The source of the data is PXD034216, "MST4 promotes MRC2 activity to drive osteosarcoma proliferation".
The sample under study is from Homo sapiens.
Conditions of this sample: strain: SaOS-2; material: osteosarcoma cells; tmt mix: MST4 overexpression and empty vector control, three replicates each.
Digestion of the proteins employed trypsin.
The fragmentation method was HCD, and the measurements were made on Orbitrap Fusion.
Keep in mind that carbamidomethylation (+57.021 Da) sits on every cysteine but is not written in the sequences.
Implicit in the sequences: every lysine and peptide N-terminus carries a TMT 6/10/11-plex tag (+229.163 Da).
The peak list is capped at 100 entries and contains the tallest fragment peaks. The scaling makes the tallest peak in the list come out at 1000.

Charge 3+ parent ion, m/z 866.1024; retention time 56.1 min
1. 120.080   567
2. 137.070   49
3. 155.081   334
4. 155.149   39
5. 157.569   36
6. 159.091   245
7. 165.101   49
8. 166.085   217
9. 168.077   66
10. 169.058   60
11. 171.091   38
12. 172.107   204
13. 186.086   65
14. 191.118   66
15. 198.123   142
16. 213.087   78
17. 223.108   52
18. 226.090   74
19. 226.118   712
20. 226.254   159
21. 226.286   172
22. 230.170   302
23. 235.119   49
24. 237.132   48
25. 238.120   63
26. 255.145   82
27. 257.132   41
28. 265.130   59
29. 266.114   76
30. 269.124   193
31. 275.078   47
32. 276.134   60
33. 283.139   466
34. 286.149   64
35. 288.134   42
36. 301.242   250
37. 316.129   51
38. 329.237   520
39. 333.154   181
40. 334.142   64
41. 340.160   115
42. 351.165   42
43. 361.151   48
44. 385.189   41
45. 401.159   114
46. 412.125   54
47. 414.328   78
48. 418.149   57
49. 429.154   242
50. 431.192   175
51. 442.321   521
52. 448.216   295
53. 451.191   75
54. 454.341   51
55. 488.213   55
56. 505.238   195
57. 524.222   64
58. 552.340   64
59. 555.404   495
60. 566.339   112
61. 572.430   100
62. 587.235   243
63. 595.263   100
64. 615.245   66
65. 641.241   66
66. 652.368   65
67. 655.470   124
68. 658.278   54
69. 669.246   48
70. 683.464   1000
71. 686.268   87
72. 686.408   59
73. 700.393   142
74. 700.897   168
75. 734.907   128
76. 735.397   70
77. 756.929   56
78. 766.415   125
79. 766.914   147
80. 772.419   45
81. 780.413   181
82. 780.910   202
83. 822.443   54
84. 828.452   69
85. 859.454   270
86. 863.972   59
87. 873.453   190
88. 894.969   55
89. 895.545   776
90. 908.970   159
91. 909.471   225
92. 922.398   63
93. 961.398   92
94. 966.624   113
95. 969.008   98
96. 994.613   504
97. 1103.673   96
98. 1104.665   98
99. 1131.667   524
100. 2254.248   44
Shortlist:
* VILQPDVHPGNCWAFQGPQGF - 99%
Mods: only the fixed ones
Chemical formula: C117[13C]4H175N30[15N]O31S
Calculated monoisotopic mass: 2595.2896 Da
Protein match: SUN domain-containing protein 2 (SUN2, Q9UH99)
Position in protein: 590-610
Order not fixed by the main ion series: P5-D6, P9-N11, F15-Q16
Peaks accounted for: y1 +F = 166.085, y2 +G = 223.108, y3 +Q = 351.165, y4 +P = 448.216, y5 +G = 505.238, b1 +V = 329.237, b2 +I = 442.321, b3 +L = 555.404, b4 +Q = 683.464, b6 +PD = 895.545, b7 +V = 994.613, b8 +H = 1131.667, b8(2+) = 566.339, b11(2+) +PGN = 700.393, b12(2+) +C = 780.413, b13(2+) +W = 873.453, b14(2+) +A = 908.970, y3-18 = 333.154, y3-17 = 334.142, y4-17 = 431.192, y5-17 = 488.213, a1 = 301.242, a2 = 414.328, a4 = 655.470, a8 = 1103.673, int(PG) = 155.081, int(QG) = 186.086, int(QP-28) = 198.123, int(PD) = 213.087, int(QP) = 226.118, int(HP) = 235.119, int(VH) = 237.132, int(PGN) = 269.124, int(NC) = 275.078, int(FQ) = 276.134, int(QGP) = 283.139, int(GPQG) = 340.160, int(CWA) = 418.149, int(PGNC) = 429.154, int(PGNCWA) = 686.268, imm F = 120.080, imm W = 159.091, whole tag = 230.170, b11(2+) 13C = 700.897, b12(2+) 13C = 780.910, b14(2+) 13C = 909.471